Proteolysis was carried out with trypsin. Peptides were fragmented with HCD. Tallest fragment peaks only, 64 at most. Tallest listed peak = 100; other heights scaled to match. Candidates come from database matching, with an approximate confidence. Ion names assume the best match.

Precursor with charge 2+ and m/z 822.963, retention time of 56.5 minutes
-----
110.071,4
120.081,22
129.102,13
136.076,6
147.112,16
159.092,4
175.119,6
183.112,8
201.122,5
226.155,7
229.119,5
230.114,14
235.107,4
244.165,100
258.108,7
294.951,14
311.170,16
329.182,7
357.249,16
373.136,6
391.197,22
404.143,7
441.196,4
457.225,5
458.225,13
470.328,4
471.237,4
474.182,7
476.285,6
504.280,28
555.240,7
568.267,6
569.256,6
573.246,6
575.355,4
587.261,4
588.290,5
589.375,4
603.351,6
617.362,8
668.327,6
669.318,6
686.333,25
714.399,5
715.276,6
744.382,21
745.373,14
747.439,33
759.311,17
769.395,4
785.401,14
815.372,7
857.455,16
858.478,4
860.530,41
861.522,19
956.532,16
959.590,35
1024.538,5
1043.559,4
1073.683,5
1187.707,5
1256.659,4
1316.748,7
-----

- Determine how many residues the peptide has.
  It has 15 residues.

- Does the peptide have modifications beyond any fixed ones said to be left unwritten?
  No, there is none to report.

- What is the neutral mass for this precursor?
  A neutral mass of 1643.911 Da follows from (m/z − 1.00728) × 2.

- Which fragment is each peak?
  147.112 y1
244.165 y2
357.249 y3
470.328 y4
747.439 y7
860.530 y8
959.590 y9
1187.707 y11
1316.748 y12
201.122 b2
329.182 b3
458.225 b4
573.246 b5
686.333 b6
785.401 b7
129.102 y1-H2O
226.155 y2-H2O
714.399 y13-NH3++
183.112 b2-H2O
311.170 b3-H2O
441.196 b4-NH3
555.240 b5-H2O
668.327 b6-H2O
229.119 internal-DL
230.114 internal-TQ
258.108 internal-QE
373.136 internal-QED
391.197 internal-IGGY
457.225 internal-EDLV
474.182 internal-TQED
136.076 Y immonium

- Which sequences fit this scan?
  VTQEDLVIGGYLIPK
Certainty: confident, 99%

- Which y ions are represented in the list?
  y1, y2, y3, y4, y7, y8, y9, y11 and y12.